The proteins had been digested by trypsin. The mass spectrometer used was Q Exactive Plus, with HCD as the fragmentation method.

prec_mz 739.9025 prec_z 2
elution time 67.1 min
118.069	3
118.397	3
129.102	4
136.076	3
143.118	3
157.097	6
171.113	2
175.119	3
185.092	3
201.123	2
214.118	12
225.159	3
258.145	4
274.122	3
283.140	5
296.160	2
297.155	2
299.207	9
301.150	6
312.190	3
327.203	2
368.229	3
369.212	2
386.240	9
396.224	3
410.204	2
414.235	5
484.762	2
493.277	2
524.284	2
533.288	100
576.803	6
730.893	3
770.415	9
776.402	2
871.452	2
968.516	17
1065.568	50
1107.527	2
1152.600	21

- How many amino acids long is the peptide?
  Number of residues: 15.

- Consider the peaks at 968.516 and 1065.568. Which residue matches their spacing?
  With a residue mass of 97.053, proline (P) matches the gap of 97.052.

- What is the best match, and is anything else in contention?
  GVGLSPPTPNSSPIR, 99%

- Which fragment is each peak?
  129.102 a2
143.118 internal GL-CO
157.097 b2
171.113 internal GL
175.119 y1
185.092 internal SP
201.123 internal LS
214.118 b3
258.145 internal GLS
296.160 internal PPT
299.207 a4
327.203 b4
368.229 y3-NH3
386.240 a5
396.224 b5-H2O
410.204 internal PTPN
414.235 b5
484.762 y9^2
493.277 b6-H2O
524.284 y10-H2O^2
533.288 y10^2
576.803 y11^2
730.893 precursor-H2O^2
770.415 y7
968.516 y9
1065.568 y10
1152.600 y11

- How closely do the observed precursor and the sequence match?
  The deviation from the calculated m/z of 739.9017 is +1.1 ppm.

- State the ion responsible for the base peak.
  Identity of m/z 533.288: y10^2 - the last 10 residues (PPTPNSSPIR), charge 2+.